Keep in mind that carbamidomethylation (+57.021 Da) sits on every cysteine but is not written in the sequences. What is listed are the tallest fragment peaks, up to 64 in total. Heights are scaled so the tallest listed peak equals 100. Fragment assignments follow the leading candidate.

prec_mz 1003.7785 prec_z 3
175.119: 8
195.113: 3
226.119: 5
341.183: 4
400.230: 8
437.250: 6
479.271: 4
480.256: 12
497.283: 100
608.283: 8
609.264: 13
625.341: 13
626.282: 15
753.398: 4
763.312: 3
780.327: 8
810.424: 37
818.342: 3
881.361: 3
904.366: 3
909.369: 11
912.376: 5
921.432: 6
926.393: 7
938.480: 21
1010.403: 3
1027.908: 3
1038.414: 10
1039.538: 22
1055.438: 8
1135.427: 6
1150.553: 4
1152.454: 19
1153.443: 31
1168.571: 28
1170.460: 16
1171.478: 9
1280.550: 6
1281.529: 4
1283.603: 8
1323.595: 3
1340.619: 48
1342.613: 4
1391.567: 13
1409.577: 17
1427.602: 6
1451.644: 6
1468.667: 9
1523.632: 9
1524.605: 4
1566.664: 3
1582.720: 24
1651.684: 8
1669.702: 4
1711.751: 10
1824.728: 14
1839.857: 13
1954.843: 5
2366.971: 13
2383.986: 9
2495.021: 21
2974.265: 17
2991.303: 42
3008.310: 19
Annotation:
ion	m/z
y(4)	497.283
y(12)	1340.619
y(7)	810.424
b(10)-NH3	1153.443
y(10)	1168.571
y(14)	1582.720
b(22)-H2O	2495.021
y(8)	938.480
b(10)-H2O	1152.454
b(10)	1170.460
b(5)	626.282
b(16)-NH3	1824.728
y(16)	1839.857
b(5)-NH3	609.264
y(5)	625.341
b(21)-H2O	2366.971
y(4)-NH3	480.256
b(8)-NH3	909.369
b(9)-NH3	1038.414
y(15)	1711.751
b(13)-H2O	1523.632
y(13)	1468.667
y(3)	400.230
b(7)-NH3	780.327
b(9)	1055.438
b(5)-H2O	608.283
y(11)	1283.603
b(14)-H2O	1651.684
y(1)	175.119
b(8)	926.393
y(13)-NH3	1451.644
b(12)	1427.602
b(11)-H2O	1280.550
b(16)-H2O^2	912.376
b(2)	226.119
y(10)-H2O	1150.553
b(11)-NH3	1281.529
y(6)	753.398
b(14)	1669.702
b(13)-NH3	1524.605
y(4)-H2O	479.271
PP internal	195.113
b(18)-NH3^2	1027.908
y(12)-NH3	1323.595
Match: QPREDGNEEDKENQGDETQGQQPPQR
Certainty: very strong, 99%
PTMs: none
Calculated monoisotopic mass: 3008.3092 Da
Precursor mass error: +1.5 ppm
Bond coverage: 18 of 25
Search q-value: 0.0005
Order taken from the database: Q1-P2, R3-D5, G6-E8, E17-T18, P24-Q25

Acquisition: Taxon: Cricetulus griseus. Sample conditions: strain: CHO cells; material: cells; extract: membrane fraction. Proteins were digested with trypsin. The data come from Q Exactive HF. Peaks come from MaxQuant's processed lists, in which most multiply charged fragments are given as 1+.